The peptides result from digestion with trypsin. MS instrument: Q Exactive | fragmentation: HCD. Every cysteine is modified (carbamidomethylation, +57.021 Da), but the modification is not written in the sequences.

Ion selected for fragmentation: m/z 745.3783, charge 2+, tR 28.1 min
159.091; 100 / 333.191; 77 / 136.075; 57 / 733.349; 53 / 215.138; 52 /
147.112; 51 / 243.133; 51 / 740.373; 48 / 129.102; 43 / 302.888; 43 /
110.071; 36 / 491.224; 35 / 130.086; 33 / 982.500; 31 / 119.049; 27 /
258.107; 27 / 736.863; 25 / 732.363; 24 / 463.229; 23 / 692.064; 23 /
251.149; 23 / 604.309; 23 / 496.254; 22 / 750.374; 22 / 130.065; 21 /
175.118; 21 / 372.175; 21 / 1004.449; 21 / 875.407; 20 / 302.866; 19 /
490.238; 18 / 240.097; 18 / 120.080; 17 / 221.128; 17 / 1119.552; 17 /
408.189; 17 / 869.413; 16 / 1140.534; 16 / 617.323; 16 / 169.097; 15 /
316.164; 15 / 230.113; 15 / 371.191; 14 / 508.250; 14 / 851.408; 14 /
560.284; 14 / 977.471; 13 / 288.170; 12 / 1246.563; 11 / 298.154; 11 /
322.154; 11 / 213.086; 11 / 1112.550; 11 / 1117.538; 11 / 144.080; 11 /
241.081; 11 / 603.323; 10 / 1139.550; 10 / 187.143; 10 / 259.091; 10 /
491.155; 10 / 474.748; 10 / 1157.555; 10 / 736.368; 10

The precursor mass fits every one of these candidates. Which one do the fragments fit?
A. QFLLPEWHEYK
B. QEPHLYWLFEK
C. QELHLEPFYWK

C - QELHLEPFYWK. Matched fragment ions of the b and y series: 1 for A, 2 for B and 13 for C.

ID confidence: 99%
Fragment matches:
- 147.112: y1
- 333.191: y2
- 496.254: y3
- 740.373: y5
- 869.413: y6
- 982.500: y7
- 1119.552: y8
- 560.284: y8++
- 258.107: b2
- 371.191: b3
- 508.250: b4
- 750.374: b6
- 1157.555: b9
- 129.102: y1-H2O
- 130.086: y1-NH3
- 316.164: y2-NH3
- 851.408: y6-H2O
- 240.097: b2-H2O
- 241.081: b2-NH3
- 490.238: b4-H2O
- 491.224: b4-NH3
- 603.323: b5-H2O
- 604.309: b5-NH3
- 732.363: b6-H2O
- 733.349: b6-NH3
- 977.471: b8-NH3
- 1139.550: b9-H2O
- 1140.534: b9-NH3
- 230.113: a2
- 736.368: precursor-H2O++
- 736.863: precursor-NH3++
- 215.138: int. EL-CO
- 243.133: int. EL
- 251.149: int. LH
- 408.189: int. PFY
- 110.071: immonium H
- 120.080: immonium F
- 136.075: immonium Y
- 159.091: immonium W